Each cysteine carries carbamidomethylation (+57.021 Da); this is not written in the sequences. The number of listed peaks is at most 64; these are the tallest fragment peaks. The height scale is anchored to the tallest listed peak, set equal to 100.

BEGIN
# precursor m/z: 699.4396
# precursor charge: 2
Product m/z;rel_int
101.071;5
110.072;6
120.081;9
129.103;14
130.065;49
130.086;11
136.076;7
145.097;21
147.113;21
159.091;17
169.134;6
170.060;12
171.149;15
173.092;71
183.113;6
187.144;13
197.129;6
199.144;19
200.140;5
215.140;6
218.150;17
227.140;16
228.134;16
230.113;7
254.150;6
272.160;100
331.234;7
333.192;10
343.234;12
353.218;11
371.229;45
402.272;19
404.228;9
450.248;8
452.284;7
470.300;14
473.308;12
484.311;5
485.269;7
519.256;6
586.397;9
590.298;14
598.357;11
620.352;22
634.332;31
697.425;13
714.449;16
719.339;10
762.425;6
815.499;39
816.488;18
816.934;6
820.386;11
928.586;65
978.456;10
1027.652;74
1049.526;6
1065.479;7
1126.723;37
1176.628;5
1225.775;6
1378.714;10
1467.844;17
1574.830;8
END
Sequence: TAVVVLTQIAAIAK (confident, 99%)
Molecular formula: C64H116N16O18
Error: -0.5 ppm
Bonds covered: 12 of 13
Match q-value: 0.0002
From protein: Triosephosphate isomerase, glycosomal (P04789)
Organism: Trypanosoma brucei
Observed mass: 1396.865 Da
Residues whose order the peaks leave open: T1-A2
Identified fragments:
* 147.113 = y1
* 218.150 = y2
* 331.234 = y3
* 402.272 = y4
* 473.308 = y5
* 586.397 = y6
* 714.449 = y7
* 815.499 = y8
* 928.586 = y9
* 1027.652 = y10
* 1126.723 = y11
* 173.092 = b2
* 272.160 = b3
* 371.229 = b4
* 470.300 = b5
* 129.103 = y1-18
* 130.086 = y1-17
* 200.140 = y2-18
* 697.425 = y7-17
* 254.150 = b3-18
* 353.218 = b4-18
* 452.284 = b5-18
* 145.097 = a2
* 343.234 = a4
* 171.149 = int. VV-28
* 187.144 = int. LT-28
* 197.129 = int. LT-18
* 199.144 = int. VV
* 215.140 = int. LT
* 230.113 = int. TQ
* 101.071 = imm. Q

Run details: Organism of origin: Trypanosoma brucei. Sample details: material: cells; time: bloodstream form. Digest: trypsin. The spectra were recorded on Q Exactive. Processing: isotope clusters collapsed and converted to charge 1; other peaks left as measured.